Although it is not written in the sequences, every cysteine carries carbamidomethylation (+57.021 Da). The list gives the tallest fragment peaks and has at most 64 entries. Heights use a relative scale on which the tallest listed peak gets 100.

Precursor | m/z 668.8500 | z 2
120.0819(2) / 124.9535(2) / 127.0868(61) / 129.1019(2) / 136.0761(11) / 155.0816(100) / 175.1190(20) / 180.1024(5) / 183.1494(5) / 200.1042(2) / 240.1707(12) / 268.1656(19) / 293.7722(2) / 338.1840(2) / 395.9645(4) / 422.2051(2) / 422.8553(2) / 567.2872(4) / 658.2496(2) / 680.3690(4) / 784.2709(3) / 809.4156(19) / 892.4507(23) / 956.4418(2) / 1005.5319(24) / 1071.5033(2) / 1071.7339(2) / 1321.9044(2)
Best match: GPILM[+15.9949]ELQTYR
Certainty: confident
Monoisotopic mass: 1335.6857 Da; Matched intensity: 89%; Taxon: Mus musculus
Peak annotations: 127.0868 a2, 136.0761 immonium Y, 155.0816 b2, 175.1190 y1, 240.1707 a3, 268.1656 b3, 338.1840 y2, 422.2051 y3-17, 567.2872 y4, 680.3690 y5, 809.4156 y6, 892.4507 y7-64, 956.4418 y7, 1005.5319 y8-64

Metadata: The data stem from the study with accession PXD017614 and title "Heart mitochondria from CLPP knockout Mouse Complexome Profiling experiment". The sample analysed here came from Mus musculus. Sample conditions: material: heart mitochondria; extract: digitonin, BN-PAGE gel slices. For digestion, trypsin was used. Spectrometer: Q Exactive. Where isotope peaks gave a fragment's charge, it was converted to its singly charged m/z.